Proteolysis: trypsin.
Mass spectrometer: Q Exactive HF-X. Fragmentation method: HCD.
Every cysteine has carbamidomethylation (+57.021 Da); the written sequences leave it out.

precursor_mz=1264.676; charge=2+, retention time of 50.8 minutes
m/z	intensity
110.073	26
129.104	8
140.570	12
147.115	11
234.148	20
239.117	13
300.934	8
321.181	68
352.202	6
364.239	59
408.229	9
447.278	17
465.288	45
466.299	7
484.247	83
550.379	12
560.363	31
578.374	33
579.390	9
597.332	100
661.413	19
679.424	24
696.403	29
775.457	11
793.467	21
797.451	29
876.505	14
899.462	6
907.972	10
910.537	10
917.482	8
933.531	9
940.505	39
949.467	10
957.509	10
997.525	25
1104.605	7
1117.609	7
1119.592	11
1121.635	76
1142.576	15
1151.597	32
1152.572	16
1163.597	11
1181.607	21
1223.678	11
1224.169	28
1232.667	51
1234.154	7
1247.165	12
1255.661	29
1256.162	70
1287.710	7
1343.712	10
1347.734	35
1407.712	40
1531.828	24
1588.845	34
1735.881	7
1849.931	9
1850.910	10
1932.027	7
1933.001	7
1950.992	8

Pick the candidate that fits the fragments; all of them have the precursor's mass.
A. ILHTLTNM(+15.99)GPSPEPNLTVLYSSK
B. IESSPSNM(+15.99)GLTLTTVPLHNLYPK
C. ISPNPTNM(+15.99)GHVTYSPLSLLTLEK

A, ILHTLTNM(+15.99)GPSPEPNLTVLYSSK. Matched b and y fragment ions: 24 for A, 1 for B and 1 for C.

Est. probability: 99%
Matched peaks: y1 = 147.115 | y2 = 234.148 | y3 = 321.181 | y4 = 484.247 | y5 = 597.332 | y6 = 696.403 | y7 = 797.451 | y8 = 910.537 | y10 = 1121.635 | y12 = 1347.734 | y14 = 1531.828 | y15 = 1588.845 | y16 = 1735.881 | y17 = 1849.931 | y21^2 = 1151.597 | b3 = 364.239 | b4 = 465.288 | b5 = 578.374 | b6 = 679.424 | b7 = 793.467 | b8 = 940.505 | b9 = 997.525 | b11 = 1181.607 | b13 = 1407.712 | b18 = 1932.027 | y1-H2O = 129.104 | y10-NH3 = 1104.605 | y11-H2O = 1232.667 | y21-CH4SO^2 = 1119.592 | y21-H2O^2 = 1142.576 | b4-H2O = 447.278 | b5-H2O = 560.363 | b6-H2O = 661.413 | b7-H2O = 775.457 | b8-CH4SO = 876.505 | b9-CH4SO = 933.531 | b11-CH4SO = 1117.609 | b11-H2O = 1163.597 | b13-CH4SO = 1343.712 | b17-H2O^2 = 907.972 | b18-H2O^2 = 957.509 | a5 = 550.379 | parent-H2O^2 = 1255.661 | parent-NH3^2 = 1256.162 | internal-HT = 239.117 | internal-LHT = 352.202 | Imm-H = 110.073